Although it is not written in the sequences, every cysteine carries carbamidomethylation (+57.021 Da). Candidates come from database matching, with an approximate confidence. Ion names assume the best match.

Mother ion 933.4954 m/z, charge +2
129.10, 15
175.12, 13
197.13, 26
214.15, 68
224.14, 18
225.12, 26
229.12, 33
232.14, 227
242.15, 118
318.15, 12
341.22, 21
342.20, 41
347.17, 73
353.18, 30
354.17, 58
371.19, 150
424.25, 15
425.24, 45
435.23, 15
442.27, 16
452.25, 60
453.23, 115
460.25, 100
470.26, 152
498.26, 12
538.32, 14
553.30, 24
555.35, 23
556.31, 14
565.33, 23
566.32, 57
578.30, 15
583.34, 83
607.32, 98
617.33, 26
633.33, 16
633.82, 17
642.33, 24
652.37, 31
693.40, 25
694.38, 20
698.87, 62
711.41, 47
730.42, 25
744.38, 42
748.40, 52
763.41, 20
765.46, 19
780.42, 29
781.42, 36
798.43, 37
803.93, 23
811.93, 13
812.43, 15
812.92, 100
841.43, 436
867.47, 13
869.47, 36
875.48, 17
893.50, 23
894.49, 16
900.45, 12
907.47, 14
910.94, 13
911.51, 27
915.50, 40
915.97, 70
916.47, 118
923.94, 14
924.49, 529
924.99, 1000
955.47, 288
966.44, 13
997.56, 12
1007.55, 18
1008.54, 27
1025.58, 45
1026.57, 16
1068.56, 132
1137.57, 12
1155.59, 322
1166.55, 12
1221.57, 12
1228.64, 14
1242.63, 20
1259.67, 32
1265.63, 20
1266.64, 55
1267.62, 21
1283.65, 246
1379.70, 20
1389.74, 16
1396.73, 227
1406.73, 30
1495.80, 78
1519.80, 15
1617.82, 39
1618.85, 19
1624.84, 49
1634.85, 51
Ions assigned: [(175.12, "y1"), (232.14, "y2"), (347.17, "y3"), (460.25, "y4"), (607.32, "y5"), (744.38, "y6"), (841.43, "y7"), (955.47, "y8"), (1068.56, "y9"), (1155.59, "y10"), (578.30, "y10(2+)"), (1283.65, "y11"), (642.33, "y11(2+)"), (1396.73, "y12"), (698.87, "y12(2+)"), (1495.80, "y13"), (748.40, "y13(2+)"), (1624.84, "y14"), (812.92, "y14(2+)"), (869.47, "y15(2+)"), (242.15, "b2"), (371.19, "b3"), (470.26, "b4"), (583.34, "b5"), (711.41, "b6"), (798.43, "b7"), (911.51, "b8"), (1259.67, "b11"), (1406.73, "b12"), (1634.85, "b14"), (1137.57, "y10-H2O"), (1265.63, "y11-H2O"), (633.33, "y11-H2O(2+)"), (1379.70, "y12-NH3"), (803.93, "y14-H2O(2+)"), (224.14, "b2-H2O"), (225.12, "b2-NH3"), (353.18, "b3-H2O"), (354.17, "b3-NH3"), (452.25, "b4-H2O"), (453.23, "b4-NH3"), (565.33, "b5-H2O"), (566.32, "b5-NH3"), (693.40, "b6-H2O"), (694.38, "b6-NH3"), (780.42, "b7-H2O"), (893.50, "b8-H2O"), (894.49, "b8-NH3"), (1007.55, "b9-H2O"), (1008.54, "b9-NH3"), (1242.63, "b11-NH3"), (1617.82, "b14-NH3"), (214.15, "a2"), (442.27, "a4"), (555.35, "a5"), (924.49, "parent-H2O(2+)"), (924.99, "parent-NH3(2+)"), (229.12, "int EV"), (341.22, "int VLQ"), (342.20, "int LEV"), (633.82, "y11-H2O(2+) isotope")]
Sequence: QLEVLQSINPHFLDGR
Posterior probability: 99%
Modifications: none | Calculated mass: 1864.9795 Da | Error: -1.8 ppm | Observed mass: 1864.976 Da

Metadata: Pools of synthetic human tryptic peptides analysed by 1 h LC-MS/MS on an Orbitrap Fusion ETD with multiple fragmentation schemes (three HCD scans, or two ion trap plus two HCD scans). Conditions of this sample: run type: standard. Peptides were fragmented with HCD. No biological sample was used; the peptides were synthesised.